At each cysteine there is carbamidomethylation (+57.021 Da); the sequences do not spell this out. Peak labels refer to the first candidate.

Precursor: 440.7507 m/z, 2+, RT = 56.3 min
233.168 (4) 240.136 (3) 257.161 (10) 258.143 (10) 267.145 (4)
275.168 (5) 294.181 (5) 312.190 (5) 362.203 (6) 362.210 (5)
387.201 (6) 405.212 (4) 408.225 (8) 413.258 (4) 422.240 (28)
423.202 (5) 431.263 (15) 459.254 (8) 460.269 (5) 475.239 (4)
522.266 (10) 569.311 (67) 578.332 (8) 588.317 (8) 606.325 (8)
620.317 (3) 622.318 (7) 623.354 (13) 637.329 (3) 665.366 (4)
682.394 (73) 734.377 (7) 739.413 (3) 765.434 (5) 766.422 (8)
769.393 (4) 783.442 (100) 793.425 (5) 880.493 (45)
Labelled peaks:
y2 275.168
y3 422.240
y4 569.311
y5 682.394
y6 783.442
b3 312.190
b4 459.254
b5 606.325
b6 734.377
y2-H2O 257.161
y2-NH3 258.143
y3-NH3 405.212
y5-NH3 665.366
y6-H2O 765.434
y6-NH3 766.422
b3-H2O 294.181
b5-H2O 588.317
a4 431.263
a5 578.332
precursor 880.493
internal TIF 362.203
internal IFF 408.225
internal FFQ 423.202
Hits:
- PTIFFQK (prob. 99%)
PTMs: none; Error: +1.6 ppm; Matched intensity: 84%; Backbone bonds with an ion: 6 of 6; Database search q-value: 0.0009; Protein match: Phage protein (A0A6M4B7G0); Position in protein: 47-53; Measured neutral mass: 879.487 Da

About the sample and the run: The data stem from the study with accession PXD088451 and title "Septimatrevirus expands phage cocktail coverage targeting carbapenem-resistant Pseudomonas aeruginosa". Digestion protease: trypsin. The peptides were measured on timsTOF HT.